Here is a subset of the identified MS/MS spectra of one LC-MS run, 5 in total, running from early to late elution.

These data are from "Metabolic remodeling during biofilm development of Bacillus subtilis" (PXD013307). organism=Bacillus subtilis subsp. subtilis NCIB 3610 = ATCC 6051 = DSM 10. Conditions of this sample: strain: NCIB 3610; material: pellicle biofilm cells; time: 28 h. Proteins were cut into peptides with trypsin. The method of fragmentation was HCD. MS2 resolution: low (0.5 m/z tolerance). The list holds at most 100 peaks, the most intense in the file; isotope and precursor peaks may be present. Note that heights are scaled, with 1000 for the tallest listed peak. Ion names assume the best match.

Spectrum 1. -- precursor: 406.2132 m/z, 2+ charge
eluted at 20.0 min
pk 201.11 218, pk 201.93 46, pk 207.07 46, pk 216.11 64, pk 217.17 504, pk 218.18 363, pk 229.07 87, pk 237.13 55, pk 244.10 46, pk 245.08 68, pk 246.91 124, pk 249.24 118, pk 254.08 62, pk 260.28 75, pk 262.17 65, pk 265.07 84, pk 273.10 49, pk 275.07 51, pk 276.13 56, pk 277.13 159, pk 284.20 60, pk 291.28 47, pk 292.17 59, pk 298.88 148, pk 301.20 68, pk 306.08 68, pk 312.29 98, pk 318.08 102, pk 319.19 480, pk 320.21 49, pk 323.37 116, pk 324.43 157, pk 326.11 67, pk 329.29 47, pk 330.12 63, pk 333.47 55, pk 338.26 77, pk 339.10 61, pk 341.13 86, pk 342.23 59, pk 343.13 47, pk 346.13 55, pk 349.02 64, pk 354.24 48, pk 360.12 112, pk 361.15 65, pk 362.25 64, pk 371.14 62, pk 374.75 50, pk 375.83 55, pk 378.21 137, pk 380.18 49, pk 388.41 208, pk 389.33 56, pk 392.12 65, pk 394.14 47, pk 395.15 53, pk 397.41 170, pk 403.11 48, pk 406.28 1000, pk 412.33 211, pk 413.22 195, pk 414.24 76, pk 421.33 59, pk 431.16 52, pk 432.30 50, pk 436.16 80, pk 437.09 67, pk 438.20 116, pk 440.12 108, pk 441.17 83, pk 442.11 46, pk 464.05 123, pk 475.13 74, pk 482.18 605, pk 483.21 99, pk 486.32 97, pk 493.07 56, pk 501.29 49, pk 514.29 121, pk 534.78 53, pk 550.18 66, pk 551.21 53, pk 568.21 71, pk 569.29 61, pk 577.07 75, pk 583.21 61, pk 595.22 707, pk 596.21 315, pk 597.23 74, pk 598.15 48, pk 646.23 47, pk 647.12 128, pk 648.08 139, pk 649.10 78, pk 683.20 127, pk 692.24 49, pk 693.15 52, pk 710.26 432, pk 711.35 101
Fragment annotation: y3 +TAK (319.19); y4 +Y (482.18); y5 +I (595.22); y6 +D (710.26); b2 +TD (217.17); b3 +I (330.12); b4 +Y (493.07); y6-H2O (692.24); p-H2O²⁺ (397.41); y4 13C (483.21); y5 13C (596.21); y6 13C (711.35)
Candidates, best first:
- TDIYTAK (good)
Precursor mass error: -0.6 ppm
Backbone bonds with an ion: 4 of 6
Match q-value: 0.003

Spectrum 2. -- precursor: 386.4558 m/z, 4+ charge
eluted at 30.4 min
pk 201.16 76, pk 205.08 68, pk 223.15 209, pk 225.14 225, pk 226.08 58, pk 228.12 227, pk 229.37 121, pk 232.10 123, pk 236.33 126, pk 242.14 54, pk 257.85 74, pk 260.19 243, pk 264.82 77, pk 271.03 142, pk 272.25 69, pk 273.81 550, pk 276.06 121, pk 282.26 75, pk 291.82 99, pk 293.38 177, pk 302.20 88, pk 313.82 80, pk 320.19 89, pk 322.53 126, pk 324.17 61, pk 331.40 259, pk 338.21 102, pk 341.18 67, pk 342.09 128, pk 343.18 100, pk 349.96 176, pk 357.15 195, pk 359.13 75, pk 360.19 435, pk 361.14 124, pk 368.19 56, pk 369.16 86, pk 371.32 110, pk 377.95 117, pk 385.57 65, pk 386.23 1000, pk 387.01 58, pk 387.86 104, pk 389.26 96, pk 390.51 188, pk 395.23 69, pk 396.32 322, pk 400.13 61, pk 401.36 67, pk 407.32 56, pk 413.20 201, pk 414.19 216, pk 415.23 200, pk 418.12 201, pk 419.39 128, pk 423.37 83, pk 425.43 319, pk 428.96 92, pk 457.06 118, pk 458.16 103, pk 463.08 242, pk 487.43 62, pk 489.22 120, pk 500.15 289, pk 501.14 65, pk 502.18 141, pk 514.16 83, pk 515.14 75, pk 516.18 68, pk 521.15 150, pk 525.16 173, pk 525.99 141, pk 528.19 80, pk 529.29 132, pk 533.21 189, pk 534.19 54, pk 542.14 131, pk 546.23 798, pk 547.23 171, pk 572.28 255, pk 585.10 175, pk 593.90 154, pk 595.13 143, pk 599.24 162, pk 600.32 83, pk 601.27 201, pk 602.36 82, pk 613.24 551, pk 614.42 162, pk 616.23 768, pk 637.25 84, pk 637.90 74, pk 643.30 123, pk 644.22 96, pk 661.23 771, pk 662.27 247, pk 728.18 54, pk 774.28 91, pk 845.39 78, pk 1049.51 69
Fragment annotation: y3 +GRK (360.19); y4 +E (489.22); y5 +G (546.23); y5²⁺ (273.81); y6 +D (661.23); y7 +L (774.28); y8 +A (845.39); y8²⁺ (423.37); y10 +GF (1049.51); y10²⁺ (525.16); y11²⁺ +H (593.90); y11³⁺ (396.32); y12²⁺ +S (637.25); y12³⁺ (425.43); y13³⁺ +L (463.08); b4 (357.15); b7²⁺ +HGF (349.96); b6-H2O (533.21); a3 (242.14); y3 13C (361.14); b6-H2O 13C (534.19); y5 13C (547.23); y6 13C (662.27)
Candidates, best first:
- GVLSHGFALDGEGRK (firm)
Precursor mass error: -0.6 ppm
Backbone bonds with an ion: 10 of 14
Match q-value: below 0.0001

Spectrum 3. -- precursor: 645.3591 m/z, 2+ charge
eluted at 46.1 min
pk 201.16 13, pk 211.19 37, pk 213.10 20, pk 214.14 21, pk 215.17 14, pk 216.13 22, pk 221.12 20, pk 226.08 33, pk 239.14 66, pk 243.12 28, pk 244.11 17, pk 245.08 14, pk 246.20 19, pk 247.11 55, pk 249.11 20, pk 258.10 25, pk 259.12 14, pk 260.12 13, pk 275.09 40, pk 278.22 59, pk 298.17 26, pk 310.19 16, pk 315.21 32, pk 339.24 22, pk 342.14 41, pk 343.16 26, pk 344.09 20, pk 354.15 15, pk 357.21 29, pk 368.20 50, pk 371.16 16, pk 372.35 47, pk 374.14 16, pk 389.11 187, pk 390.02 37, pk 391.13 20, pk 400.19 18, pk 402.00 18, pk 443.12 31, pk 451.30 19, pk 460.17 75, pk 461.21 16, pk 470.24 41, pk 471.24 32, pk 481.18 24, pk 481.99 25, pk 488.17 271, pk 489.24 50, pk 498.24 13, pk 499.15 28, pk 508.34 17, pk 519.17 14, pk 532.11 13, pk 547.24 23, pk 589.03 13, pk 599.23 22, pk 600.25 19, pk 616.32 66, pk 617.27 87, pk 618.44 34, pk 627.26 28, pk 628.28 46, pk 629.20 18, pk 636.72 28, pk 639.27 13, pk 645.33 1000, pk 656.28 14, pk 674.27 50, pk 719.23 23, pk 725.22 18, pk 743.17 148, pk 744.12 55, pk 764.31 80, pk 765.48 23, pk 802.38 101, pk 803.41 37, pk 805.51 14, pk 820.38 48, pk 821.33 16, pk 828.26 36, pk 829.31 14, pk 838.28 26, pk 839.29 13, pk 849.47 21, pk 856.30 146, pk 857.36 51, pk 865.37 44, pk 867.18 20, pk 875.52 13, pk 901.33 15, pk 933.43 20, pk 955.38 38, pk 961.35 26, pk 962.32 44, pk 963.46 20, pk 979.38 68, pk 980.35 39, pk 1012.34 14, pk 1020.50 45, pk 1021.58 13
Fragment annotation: y2 +VK (246.20); y4 +GP (400.19); y5 +F (547.24); y7 +GD (719.23); y8 +T (820.38); y9 +L (933.43); y10 +S (1020.50); b4 (357.21); b5 +L (470.24); b7 +TG (628.28); b8 +D (743.17); b4-H2O (339.24); b7 13C (629.20); b8 13C (744.12); y8 13C (821.33); y10 13C (1021.58)
Candidates, best first:
- LGVSLTGDFGPVK (firm)
Precursor mass error: +0.7 ppm
Backbone bonds with an ion: 8 of 12
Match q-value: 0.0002

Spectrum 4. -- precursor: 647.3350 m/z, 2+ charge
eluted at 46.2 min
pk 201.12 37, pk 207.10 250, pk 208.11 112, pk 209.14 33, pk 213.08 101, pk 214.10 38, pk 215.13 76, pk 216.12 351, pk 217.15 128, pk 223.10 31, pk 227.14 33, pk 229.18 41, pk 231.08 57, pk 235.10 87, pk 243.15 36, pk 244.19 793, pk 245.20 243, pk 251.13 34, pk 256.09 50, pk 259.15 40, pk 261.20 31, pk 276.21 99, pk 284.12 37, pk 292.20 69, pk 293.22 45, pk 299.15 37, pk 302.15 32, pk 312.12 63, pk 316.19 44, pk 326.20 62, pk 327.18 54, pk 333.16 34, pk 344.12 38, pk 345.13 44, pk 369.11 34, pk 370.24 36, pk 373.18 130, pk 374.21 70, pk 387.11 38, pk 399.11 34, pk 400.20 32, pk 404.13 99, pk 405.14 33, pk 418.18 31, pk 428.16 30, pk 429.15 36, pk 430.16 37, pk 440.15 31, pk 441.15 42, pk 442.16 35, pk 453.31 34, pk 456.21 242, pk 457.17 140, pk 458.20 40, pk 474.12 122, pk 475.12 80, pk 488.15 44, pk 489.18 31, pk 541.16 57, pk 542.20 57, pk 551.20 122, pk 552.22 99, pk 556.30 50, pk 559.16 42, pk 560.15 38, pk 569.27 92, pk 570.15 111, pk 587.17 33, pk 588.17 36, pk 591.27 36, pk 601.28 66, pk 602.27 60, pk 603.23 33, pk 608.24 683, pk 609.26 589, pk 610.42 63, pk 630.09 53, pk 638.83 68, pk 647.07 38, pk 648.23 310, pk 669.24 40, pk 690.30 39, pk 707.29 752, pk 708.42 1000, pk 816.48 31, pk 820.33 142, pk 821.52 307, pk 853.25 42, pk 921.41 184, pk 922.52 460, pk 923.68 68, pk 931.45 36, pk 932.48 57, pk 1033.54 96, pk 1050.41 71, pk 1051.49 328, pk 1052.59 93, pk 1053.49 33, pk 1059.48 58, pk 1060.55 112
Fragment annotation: y2 +TR (276.21); y3 +Q (404.13); y4 +F (551.20); y5 +G (608.24); y6 +V (707.29); y7 +I (820.33); y8 +T (921.41); y9 +E (1050.41); b2 +GW (244.19); b3 +E (373.18); b4 +T (474.12); b5 +I (587.17); y3-NH3 (387.11); y6-NH3 (690.30); y9-NH3 (1033.54); b4-H2O (456.21); b5-H2O (569.27); a2 (216.12); y3 13C (405.14)
Candidates, best first:
- GWETIVGFQTR (firm)
Precursor mass error: +3.2 ppm
Backbone bonds with an ion: 8 of 10
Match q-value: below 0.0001

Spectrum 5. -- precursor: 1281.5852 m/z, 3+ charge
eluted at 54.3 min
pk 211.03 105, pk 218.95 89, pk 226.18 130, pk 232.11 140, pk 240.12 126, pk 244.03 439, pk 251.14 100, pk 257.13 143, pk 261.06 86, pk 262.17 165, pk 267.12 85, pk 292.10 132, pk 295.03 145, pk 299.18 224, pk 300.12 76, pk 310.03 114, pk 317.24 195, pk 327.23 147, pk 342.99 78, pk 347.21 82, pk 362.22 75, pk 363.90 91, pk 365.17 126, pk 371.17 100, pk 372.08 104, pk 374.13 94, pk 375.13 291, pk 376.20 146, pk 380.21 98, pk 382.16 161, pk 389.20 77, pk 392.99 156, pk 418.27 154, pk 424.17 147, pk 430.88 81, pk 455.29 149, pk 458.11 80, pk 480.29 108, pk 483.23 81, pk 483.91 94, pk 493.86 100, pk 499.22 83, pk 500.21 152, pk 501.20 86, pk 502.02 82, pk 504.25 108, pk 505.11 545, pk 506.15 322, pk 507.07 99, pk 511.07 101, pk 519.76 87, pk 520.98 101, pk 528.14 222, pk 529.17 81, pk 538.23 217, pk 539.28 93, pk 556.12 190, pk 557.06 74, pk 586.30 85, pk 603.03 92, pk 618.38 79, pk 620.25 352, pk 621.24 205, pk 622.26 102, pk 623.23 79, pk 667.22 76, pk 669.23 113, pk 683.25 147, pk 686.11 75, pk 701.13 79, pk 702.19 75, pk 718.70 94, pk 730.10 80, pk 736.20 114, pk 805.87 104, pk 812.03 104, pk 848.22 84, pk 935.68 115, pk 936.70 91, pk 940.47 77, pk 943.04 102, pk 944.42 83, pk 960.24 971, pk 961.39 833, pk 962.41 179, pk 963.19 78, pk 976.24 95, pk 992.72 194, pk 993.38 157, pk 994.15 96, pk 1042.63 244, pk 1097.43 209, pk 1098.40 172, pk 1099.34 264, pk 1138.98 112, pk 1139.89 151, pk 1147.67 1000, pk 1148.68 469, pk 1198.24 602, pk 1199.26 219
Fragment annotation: y2 +GR (232.11); y3 +W (418.27); y4 +S (505.11); y5 +D (620.25); y8 +PQD (960.24); y9 +H (1097.43); y11²⁺ +VH (667.22); y16²⁺ (935.68); y17²⁺ +N (992.72); b3 +SSS (262.17); b4 +M (392.99); b5 +Y (556.12); b3-H2O (244.03); b6-H2O (701.13); b5 13C (557.06)
Candidates, best first:
- SSSMYYQQMELTTPIVNFNGAFVHHPQDDSWGR (good)
Precursor mass error: +2.2 ppm
Backbone bonds with an ion: 12 of 32
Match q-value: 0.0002